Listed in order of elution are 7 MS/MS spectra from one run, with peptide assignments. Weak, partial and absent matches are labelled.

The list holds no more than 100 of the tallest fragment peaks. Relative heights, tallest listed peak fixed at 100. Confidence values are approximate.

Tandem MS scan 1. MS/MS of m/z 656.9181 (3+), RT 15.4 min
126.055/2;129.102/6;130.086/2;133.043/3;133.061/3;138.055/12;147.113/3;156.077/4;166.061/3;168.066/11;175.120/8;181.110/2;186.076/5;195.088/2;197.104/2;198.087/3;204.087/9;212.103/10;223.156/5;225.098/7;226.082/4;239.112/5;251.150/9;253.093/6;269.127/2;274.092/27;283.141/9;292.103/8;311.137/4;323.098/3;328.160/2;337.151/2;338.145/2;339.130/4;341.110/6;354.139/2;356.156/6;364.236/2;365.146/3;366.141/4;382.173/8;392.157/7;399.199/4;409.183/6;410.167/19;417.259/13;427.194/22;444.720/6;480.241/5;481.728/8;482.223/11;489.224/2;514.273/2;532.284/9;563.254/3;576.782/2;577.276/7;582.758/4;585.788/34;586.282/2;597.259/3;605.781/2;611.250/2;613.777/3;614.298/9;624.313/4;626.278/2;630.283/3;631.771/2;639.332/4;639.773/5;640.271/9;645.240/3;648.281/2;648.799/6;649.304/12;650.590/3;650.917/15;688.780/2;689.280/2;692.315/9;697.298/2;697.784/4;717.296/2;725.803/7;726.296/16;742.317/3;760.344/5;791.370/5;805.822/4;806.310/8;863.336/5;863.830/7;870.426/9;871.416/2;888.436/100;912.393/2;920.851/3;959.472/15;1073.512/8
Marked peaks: 175.120 [y1] | 481.728 [y7^2] | 582.758 [y9^2] | 640.271 [y10^2] | 697.784 [y11^2] | 726.296 [y12^2] | 806.310 [y13^2] | 863.830 [y14^2] | 920.851 [y15^2] | 688.780 [y11-H2O^2] | 717.296 [y12-H2O^2] | 225.098 [b2-H2O] | 226.082 [b2-NH3] | 341.110 [b3-NH3] | 650.917 [precursor-H2O^3] | 133.043 [immonium C(cam)] | 689.280 [y11-H2O^2 13C]
ID: QNDC(cam)GDN(deam)SDERNC(cam)VER, probability 85%; else QNDC(cam)GDNSDERN(deam)C(cam)VER, probability 10%
PTMs: carbamidomethylation on C4, deamidation on N7 and carbamidomethylation on C13
Elemental formula: C71H113N27O35S2

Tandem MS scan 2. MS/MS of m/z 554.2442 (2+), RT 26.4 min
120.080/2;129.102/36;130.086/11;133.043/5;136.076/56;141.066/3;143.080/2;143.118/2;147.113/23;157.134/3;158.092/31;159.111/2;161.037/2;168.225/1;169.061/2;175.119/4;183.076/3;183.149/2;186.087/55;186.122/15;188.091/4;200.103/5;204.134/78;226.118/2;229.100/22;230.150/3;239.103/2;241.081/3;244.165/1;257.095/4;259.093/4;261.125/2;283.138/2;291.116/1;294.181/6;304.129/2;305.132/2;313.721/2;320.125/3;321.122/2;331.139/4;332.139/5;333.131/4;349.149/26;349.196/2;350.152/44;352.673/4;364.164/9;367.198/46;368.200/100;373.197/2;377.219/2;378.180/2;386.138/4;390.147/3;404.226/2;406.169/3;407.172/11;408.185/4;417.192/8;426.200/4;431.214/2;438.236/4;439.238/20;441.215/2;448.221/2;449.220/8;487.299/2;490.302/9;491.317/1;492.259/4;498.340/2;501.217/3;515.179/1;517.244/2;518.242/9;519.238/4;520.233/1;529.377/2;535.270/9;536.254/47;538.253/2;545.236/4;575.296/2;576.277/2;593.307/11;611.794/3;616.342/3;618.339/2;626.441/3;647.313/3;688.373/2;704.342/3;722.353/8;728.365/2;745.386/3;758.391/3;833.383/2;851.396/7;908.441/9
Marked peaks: 147.113 [y1] | 204.134 [y2] | 364.164 [y3] | 492.259 [y4] | 593.307 [y5] | 722.353 [y6] | 851.396 [y7] | 426.200 [y7^2] | 257.095 [b2] | 386.138 [b3] | 515.179 [b4] | 129.102 [y1-H2O] | 130.086 [y1-NH3] | 186.122 [y2-H2O] | 575.296 [y5-H2O] | 576.277 [y5-NH3] | 704.342 [y6-H2O] | 352.673 [y6-H2O^2] | 833.383 [y7-H2O] | 417.192 [y7-H2O^2] | 229.100 [a2] | 545.236 [precursor-H2O^2] | 133.043 [immonium C(cam)]
ID: C(pyrocam)IEETKC(cam)GK, probability 75%; else none of these, probability 25%

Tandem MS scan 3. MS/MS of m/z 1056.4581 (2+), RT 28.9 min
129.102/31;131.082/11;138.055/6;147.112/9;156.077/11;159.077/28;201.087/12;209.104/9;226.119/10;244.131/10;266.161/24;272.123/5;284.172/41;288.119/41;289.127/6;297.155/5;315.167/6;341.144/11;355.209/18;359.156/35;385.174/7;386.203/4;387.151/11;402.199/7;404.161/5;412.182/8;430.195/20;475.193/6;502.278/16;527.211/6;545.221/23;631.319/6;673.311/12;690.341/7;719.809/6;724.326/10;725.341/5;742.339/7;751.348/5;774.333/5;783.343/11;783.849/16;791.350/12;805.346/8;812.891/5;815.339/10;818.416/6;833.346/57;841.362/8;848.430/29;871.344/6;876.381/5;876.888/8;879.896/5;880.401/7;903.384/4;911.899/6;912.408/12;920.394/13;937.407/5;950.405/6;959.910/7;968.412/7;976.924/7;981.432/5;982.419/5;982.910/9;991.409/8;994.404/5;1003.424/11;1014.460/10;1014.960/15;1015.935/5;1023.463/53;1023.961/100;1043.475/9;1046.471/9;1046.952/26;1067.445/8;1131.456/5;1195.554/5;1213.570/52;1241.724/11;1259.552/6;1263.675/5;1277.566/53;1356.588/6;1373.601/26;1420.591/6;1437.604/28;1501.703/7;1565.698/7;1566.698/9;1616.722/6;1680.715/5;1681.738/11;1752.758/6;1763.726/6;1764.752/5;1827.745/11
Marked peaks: 147.112 [y1] | 284.172 [y2] | 355.209 [y3] | 502.278 [y4] | 631.319 [y5] | 791.350 [y6] | 920.394 [y7] | 1277.566 [y10] | 1437.604 [y11] | 1565.698 [y12] | 783.343 [y12^2] | 1680.715 [y13] | 876.381 [y14^2] | 911.899 [y15^2] | 159.077 [b2] | 288.119 [b3] | 359.156 [b4] | 430.195 [b5] | 545.221 [b6] | 673.311 [b7] | 833.346 [b8] | 1043.475 [b10] | 129.102 [y1-H2O] | 266.161 [y2-H2O] | 1213.570 [y10-CH4SO] | 1259.552 [y10-H2O] | 1373.601 [y11-CH4SO] | 1501.703 [y12-CH4SO] | 751.348 [y12-CH4SO^2] | 1616.722 [y13-CH4SO] | 879.896 [y15-CH4SO^2] | 1003.424 [y17-NH3^2] | 341.144 [b4-H2O] | 412.182 [b5-H2O] | 527.211 [b6-H2O] | 815.339 [b8-H2O] | 131.082 [a2] | 402.199 [a5] | 805.346 [a8] | 1023.463 [precursor-CH4SO^2] | 1046.952 [precursor-NH3^2] | 201.087 [internal AE] | 209.104 [internal AH] | 244.131 [internal DK] | 272.123 [internal AEA] | 315.167 [internal ADK] | 386.203 [internal AADK] | 387.151 [internal EAAD] | 404.161 [internal DKC(cam)] | 783.849 [y12^2 13C] | 876.888 [y14^2 13C] | 880.401 [y15-CH4SO^2 13C] | 912.408 [y15^2 13C] | 1023.961 [precursor-CH4SO^2 13C] | 1566.698 [y12 13C]
ID: SAEAADKC(cam)PLM(ox)EC(cam)EFAHK via the M+2 peak, probability 99%
PTMs: carbamidomethylation on C8, oxidation on M11 and carbamidomethylation on C13
Elemental formula: C87H136N24O31S3
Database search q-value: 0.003

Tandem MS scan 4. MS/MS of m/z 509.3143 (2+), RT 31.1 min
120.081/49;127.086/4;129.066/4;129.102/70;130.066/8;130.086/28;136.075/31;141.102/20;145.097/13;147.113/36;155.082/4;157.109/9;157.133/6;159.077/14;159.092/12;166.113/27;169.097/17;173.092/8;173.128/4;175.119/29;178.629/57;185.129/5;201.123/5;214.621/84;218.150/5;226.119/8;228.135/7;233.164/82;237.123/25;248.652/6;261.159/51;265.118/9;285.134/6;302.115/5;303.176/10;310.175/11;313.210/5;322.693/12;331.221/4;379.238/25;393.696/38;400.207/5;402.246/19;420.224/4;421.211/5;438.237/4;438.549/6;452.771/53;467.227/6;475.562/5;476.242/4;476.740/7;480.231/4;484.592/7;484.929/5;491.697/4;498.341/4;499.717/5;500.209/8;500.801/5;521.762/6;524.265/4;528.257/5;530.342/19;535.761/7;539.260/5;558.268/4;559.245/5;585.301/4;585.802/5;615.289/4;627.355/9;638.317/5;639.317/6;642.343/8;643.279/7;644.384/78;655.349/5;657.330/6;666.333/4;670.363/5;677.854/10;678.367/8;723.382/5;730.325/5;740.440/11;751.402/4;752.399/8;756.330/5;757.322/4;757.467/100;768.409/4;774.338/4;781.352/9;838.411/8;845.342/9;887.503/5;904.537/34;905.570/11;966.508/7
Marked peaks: 175.119 [y1] | 303.176 [y2] | 402.246 [y3] | 530.342 [y4] | 644.384 [y5] | 322.693 [y5^2] | 757.467 [y6] | 379.238 [y6^2] | 904.537 [y7] | 452.771 [y7^2] | 261.159 [b2] | 157.109 [y1-H2O] | 627.355 [y5-NH3] | 740.440 [y6-NH3] | 887.503 [y7-NH3] | 233.164 [a2] | 500.801 [precursor-NH3^2] | 228.135 [internal IN] | 120.081 [immonium F]
ID: IFINKVQR, probability 99%
PTMs: none
Elemental formula: C47H80N14O11
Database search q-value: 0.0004

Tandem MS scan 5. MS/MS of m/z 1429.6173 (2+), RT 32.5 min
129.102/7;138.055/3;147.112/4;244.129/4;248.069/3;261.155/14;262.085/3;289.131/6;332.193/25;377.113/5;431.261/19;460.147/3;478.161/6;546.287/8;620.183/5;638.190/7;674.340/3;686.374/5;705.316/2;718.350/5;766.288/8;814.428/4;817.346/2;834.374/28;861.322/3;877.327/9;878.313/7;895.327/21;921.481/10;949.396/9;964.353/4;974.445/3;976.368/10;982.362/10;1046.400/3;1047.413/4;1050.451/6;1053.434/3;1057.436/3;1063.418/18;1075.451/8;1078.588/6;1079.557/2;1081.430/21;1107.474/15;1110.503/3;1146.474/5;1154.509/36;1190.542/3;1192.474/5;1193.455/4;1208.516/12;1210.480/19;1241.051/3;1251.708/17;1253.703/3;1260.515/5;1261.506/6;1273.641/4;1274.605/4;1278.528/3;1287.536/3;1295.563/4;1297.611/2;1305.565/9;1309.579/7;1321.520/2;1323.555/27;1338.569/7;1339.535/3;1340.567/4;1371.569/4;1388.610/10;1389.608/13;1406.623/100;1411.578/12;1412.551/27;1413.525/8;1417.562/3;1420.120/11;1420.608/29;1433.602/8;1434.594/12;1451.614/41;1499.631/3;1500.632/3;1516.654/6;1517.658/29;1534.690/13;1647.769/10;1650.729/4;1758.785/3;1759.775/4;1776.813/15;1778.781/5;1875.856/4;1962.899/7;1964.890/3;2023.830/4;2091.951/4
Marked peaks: 147.112 [y1] | 261.155 [y2] | 332.193 [y3] | 431.261 [y4] | 546.287 [y5] | 674.340 [y6] | 834.374 [y7] | 949.396 [y8] | 1050.451 [y9] | 1107.474 [y10] | 1208.516 [y11] | 1309.579 [y12] | 1406.623 [y13] | 1534.690 [y14] | 1647.769 [y15] | 1776.813 [y16] | 1875.856 [y17] | 1962.899 [y18] | 2091.951 [y19] | 1190.542 [y21^2] | 1241.051 [y22^2] | 1305.565 [y23^2] | 248.069 [b2] | 377.113 [b3] | 478.161 [b4] | 638.190 [b5] | 766.288 [b6] | 895.327 [b7] | 982.362 [b8] | 1081.430 [b9] | 1210.480 [b10] | 1323.555 [b11] | 1451.614 [b12] | 2023.830 [b18] | 129.102 [y1-H2O] | 244.129 [y2-NH3] | 817.346 [y7-NH3] | 1388.610 [y13-H2O] | 1389.608 [y13-NH3] | 1516.654 [y14-H2O] | 1517.658 [y14-NH3] | 1758.785 [y16-H2O] | 1759.775 [y16-NH3] | 1340.567 [y24-NH3^2] | 460.147 [b4-H2O] | 620.183 [b5-H2O] | 877.327 [b7-H2O] | 878.313 [b7-NH3] | 964.353 [b8-H2O] | 1063.418 [b9-H2O] | 1192.474 [b10-H2O] | 1193.455 [b10-NH3] | 1433.602 [b12-H2O] | 1434.594 [b12-NH3] | 1053.434 [a9] | 1295.563 [a11] | 1420.120 [precursor-H2O^2] | 1420.608 [precursor-NH3^2] | 262.085 [internal TC(cam)] | 289.131 [internal C(cam)K]
ID: C(cam)SETC(cam)KESVEIQPTTGTDC(cam)QDVANK via the M+1 peak, probability 99%
PTMs: carbamidomethylation on C1, carbamidomethylation on C5 and carbamidomethylation on C19
Elemental formula: C112H185N33O48S3
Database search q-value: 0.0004

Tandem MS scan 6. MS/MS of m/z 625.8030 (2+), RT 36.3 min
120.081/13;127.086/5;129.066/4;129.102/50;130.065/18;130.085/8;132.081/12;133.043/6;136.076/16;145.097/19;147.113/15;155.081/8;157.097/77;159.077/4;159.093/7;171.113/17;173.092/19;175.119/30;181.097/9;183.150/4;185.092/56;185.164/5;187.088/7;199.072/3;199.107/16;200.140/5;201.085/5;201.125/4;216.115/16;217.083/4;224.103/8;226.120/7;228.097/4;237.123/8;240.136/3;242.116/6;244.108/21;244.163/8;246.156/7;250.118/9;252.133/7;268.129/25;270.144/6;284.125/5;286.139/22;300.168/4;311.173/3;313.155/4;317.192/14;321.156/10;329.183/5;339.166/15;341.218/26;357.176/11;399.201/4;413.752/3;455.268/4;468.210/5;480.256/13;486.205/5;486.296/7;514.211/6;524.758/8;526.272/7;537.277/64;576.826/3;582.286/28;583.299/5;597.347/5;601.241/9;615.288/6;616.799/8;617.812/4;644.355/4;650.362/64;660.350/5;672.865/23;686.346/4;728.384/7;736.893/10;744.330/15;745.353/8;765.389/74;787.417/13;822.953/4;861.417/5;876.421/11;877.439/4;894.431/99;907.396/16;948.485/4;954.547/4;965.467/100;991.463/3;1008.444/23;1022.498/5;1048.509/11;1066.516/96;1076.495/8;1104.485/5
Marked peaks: 175.119 [y1] | 246.156 [y2] | 317.192 [y3] | 480.256 [y4] | 537.277 [y5] | 650.362 [y6] | 765.389 [y7] | 894.431 [y8] | 965.467 [y9] | 1066.516 [y10] | 582.286 [y11^2] | 185.092 [b2] | 286.139 [b3] | 357.176 [b4] | 601.241 [b6] | 1076.495 [b11] | 300.168 [y3-NH3] | 876.421 [y8-H2O] | 1048.509 [y10-H2O] | 524.758 [y10-H2O^2] | 268.129 [b3-H2O] | 339.166 [b4-H2O] | 468.210 [b5-H2O] | 157.097 [a2] | 329.183 [a4] | 616.799 [precursor-H2O^2] | 145.097 [internal TA-CO] | 155.081 [internal TA-H2O] | 171.113 [internal LG] | 173.092 [internal TA] | 181.097 [internal PT-H2O] | 199.107 [internal PT] | 201.085 [internal AE] | 252.133 [internal PTA-H2O] | 270.144 [internal PTA] | 514.211 [internal PTAED] | 136.076 [immonium Y]
ID: SPTAEDLGYAAR, probability 99%
PTMs: none
Elemental formula: C53H83N15O20
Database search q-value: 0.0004

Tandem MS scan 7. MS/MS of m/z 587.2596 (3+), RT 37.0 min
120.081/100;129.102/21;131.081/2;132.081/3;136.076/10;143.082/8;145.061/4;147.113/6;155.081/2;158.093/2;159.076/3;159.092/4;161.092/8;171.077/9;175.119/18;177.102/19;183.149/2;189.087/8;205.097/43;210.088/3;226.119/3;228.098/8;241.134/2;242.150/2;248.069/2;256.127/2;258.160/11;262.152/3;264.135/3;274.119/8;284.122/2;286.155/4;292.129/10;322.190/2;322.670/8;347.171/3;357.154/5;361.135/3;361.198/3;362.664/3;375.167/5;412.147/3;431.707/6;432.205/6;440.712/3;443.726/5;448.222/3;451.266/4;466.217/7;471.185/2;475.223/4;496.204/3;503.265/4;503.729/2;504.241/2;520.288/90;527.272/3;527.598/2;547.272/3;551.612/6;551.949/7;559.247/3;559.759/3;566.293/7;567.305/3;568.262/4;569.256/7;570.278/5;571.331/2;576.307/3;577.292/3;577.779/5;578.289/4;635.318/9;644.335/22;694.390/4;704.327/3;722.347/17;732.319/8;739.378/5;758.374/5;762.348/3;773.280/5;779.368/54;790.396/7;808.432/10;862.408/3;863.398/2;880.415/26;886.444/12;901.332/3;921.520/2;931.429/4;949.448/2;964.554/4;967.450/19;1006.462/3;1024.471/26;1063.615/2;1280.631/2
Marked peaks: 175.119 [y1] | 361.198 [y2] | 547.272 [y3] | 644.335 [y4] | 322.670 [y4^2] | 758.374 [y5] | 248.069 [b2] | 773.280 [b7] | 901.332 [b8] | 158.093 [y1-NH3] | 159.092 [immonium W]
ID: SC(cam)THSAEQTNPWWR, probability 80%; else none of these, probability 20%

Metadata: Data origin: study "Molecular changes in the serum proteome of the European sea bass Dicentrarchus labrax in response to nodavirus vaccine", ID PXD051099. organism=Dicentrarchus labrax. Recorded for this sample: material: blood serum. Enzyme: trypsin. Analysis was carried out on Orbitrap Exploris 480.